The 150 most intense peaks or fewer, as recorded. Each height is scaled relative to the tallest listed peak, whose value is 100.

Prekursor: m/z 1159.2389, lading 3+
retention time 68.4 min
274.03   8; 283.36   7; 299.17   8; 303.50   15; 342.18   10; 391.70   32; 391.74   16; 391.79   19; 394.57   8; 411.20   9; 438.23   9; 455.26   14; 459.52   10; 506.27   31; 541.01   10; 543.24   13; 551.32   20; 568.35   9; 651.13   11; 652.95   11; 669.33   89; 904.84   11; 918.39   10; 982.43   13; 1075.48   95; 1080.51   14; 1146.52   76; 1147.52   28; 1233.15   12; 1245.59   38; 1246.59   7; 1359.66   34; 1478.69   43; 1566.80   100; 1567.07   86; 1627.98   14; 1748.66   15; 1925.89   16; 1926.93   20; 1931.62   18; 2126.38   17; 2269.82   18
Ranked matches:
1. ANLVGIPQGQMPSGAQPNQGTAIVAGYADYPFSR - fairly confident
Mods: none
Formula: C153H235N43O48S
Theoretical neutral mass: 3474.6990 Da
Matched intensity: 43%
Bond coverage: 9 of 33
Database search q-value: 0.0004
Protein's organism: Schistosoma mansoni
Observed mass: 3474.695 Da
Marked peaks: 506.27 is y4+ | 669.33 is y5+ | 1075.48 is y9+ | 1146.52 is y10+ | 1245.59 is y11+ | 1926.93 is y18+ | 299.17 is b3+ | 455.26 is b5+ | 568.35 is b6+ | 438.23 is b5-NH3+ | 551.32 is b6-NH3+ | 411.20 is PQGQ internal | 1147.52 is y10+ iso1 | 1246.59 is y11+ iso1

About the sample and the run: The sample comes from Schistosoma mansoni. Sample details: material: esophageal fragment; time: adult, 45 days after mouse infection. Proteins were subjected to digestion with trypsin.